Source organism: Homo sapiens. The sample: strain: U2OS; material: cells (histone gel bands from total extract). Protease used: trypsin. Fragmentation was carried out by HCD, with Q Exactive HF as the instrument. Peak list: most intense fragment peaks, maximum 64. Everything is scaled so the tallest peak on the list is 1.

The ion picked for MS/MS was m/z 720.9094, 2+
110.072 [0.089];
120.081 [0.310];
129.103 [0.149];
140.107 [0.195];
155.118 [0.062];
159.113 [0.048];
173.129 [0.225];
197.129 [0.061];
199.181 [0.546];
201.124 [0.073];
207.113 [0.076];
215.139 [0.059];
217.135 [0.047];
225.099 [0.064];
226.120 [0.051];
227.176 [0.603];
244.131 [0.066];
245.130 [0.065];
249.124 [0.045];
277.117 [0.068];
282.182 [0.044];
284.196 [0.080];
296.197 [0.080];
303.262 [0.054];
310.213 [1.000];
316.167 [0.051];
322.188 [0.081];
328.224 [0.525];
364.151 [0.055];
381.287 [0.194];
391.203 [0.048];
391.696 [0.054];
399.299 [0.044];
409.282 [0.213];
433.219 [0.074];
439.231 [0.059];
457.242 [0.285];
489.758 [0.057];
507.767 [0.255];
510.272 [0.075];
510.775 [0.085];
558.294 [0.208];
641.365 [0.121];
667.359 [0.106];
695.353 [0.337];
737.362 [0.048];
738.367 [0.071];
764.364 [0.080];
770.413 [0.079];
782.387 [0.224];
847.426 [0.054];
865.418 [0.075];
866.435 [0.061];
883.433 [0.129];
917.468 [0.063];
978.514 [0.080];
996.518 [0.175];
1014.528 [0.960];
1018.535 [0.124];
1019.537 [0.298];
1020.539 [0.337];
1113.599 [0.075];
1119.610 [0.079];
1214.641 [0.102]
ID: LLTVPFEK(prop)HSTL
Est. probability: 0.90
Molecular formula: C68H109N15O19 | Calculated monoisotopic mass: 1439.8024 Da | Precursor error: +1.3 ppm | Cleavages seen: 7 of 11 | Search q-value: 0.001 | From protein: 6-phosphogluconolactonase (PGLS, O95336) | Residues: 247-258 | Species: Homo sapiens | Observed mass: 1439.804 Da
Ion assignments:
457.242 → y4+
641.365 → y5+
770.413 → y6+
917.468 → y7+
1014.528 → y8+
507.767 → y8++
1113.599 → y9+
1214.641 → y10+
227.176 → b2+
328.224 → b3+
215.139 → y2-H2O+
439.231 → y4-H2O+
996.518 → y8-H2O+
310.213 → b3-H2O+
409.282 → b4-H2O+
199.181 → a2+
173.129 → int(TV-CO)
197.129 → int(VP)
201.124 → int(TV)
217.135 → int(PF-CO)
225.099 → int(HS)
245.130 → int(PF)
249.124 → int(FE-CO)
277.117 → int(FE)
322.188 → int(K(prop)H)
558.294 → int(PFEK(prop))
695.353 → int(PFEK(prop)H)
782.387 → int(PFEK(prop)HS)
110.072 → Imm-H
120.081 → Imm-F